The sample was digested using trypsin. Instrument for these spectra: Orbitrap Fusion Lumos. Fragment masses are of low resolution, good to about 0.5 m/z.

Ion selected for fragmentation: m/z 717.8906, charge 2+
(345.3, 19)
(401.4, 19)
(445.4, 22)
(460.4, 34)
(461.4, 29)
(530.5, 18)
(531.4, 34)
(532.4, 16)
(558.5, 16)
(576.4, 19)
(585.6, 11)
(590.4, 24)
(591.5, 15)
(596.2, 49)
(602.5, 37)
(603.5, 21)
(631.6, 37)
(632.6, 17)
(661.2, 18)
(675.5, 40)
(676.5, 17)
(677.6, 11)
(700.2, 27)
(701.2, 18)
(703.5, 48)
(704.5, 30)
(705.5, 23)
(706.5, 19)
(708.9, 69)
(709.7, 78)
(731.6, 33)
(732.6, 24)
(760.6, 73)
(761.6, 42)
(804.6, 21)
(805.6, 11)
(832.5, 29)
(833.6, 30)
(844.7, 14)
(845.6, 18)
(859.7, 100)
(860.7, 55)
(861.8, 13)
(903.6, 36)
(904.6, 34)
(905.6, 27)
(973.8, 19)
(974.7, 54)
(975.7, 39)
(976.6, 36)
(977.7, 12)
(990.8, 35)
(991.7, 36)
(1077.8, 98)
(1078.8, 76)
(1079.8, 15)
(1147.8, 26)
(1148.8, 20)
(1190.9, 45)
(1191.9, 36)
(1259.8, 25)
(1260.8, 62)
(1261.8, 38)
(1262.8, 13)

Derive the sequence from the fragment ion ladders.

Precursor m/z 717.8906 at 2+ works out to 1433.767 Da neutral mass.

From the C-terminus, the y series, with water plus one proton (19.018) as its origin:
y(n) 401.4: +382.4 = unidentified residues
y(n) 530.5: +129.1 = E
y(n) 631.6: +101.1 = T
y(n) 760.6: +129.0 = E
y(n) 859.7: +99.1 = V
y(n) 990.8: +131.1 = M
y(n) 1077.8: +87.0 = S
y(n) 1190.9: +113.1 = L/I
Beyond the last y ion, up to the whole peptide (MH+): 243.9 = a gap that fits D + E, or F + P, or L/I + M, or M(+15.99) + P (order open)

The b ions, taken from the N-terminus, build up from a proton (1.007):
b(n) 445.4: +444.4 = unidentified residues
b(n) 576.4: +131.0 = M
b(n) 675.5: +99.1 = V
b(n) 804.6: +129.1 = E
b(n) 1147.8: +343.2 = unidentified residues
b(n) 1260.8: +113.0 = L/I
MH+ - H2O - last b ion: 156.0 = R

b 1147.8 plus y 401.4 differs from the neutral mass plus two protons by 113.4 = L/I

Sequence with mass gaps: <gap 243.9>LSMVETELLR. L = Leu or Ile.

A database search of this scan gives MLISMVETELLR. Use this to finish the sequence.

243.9 Da is ML, whose residues add up to 244.125.
Whole peptide: calculated 1433.762 Da, measured 1433.767.

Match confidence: very strong, 99%
Interpreted peaks:
- 859.7: y7
- 1077.8: y9
- 1078.8: y9 isotope
- 760.6: y6
- 708.9: p-H2O++
- 1260.8: b11
- 860.7: y7 isotope
- 596.2: y10++
- 1190.9: y10
- 761.6: y6 isotope
- 675.5: b6
- 1261.8: b11 isotope
- 631.6: y5
- 1191.9: y10 isotope
- 990.8: y8
- 1147.8: b10
- 445.4: b4
- 804.6: b7
- 1148.8: b10 isotope
- 401.4: y3
- 576.4: b5
- 530.5: y4
- 632.6: y5 isotope
- 676.5: b6 isotope
- 558.5: b5-H2O
- 805.6: b7 isotope